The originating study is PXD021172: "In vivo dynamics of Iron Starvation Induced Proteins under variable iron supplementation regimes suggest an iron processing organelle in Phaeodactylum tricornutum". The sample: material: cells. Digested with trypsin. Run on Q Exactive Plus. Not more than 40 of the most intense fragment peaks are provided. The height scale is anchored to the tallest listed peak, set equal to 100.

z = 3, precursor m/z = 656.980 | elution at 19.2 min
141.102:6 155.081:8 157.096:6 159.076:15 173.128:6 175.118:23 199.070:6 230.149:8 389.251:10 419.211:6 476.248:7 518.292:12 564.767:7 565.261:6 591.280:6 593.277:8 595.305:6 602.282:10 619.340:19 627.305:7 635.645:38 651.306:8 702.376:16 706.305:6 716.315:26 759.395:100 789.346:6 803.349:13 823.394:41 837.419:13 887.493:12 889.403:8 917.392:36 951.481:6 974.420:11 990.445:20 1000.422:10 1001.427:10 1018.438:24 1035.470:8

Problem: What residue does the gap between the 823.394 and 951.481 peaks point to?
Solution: Here the gap is 128.087, a match for lysine (K) with its residue mass of 128.095.

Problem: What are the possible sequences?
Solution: [Acetyl]-SSIRDDSNTKGM[Oxidation]TETIR
Estimated confidence: almost certain, 99%

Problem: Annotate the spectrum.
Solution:
  175.118 y1+
  199.070 b2-H2O+
  230.149 internal TK
  389.251 y3+
  476.248 y8++
  518.292 y4+
  564.767 b10-H2O++
  565.261 b10-NH3++
  593.277 b11-H2O++
  595.305 y11-CH4SO++
  602.282 b11++
  619.340 y5+
  627.305 y11++
  635.645 precursor-CH4SO+++
  651.306 precursor-NH3+++
  702.376 y6-CH4SO+
  716.315 b6+
  759.395 y7-CH4SO+
  803.349 b7+
  823.394 y7+
  887.493 y8-CH4SO+
  889.403 b16-NH3++
  917.392 b8+
  951.481 y8+
  990.445 a9+
  1000.422 b9-H2O+
  1001.427 b9-H2O+ 13C
  1018.438 b9+

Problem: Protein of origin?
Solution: Mitochondrial carrier protein (PHATRDRAFT_39648, B7G988), residues 2 to 18.

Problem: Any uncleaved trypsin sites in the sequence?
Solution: Total missed: 2 (after R4 and K10).

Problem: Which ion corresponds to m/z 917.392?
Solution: You are looking at b8+ at m/z 917.392, which corresponds to the first 8 residues (SSIRDDSN), charge 1+.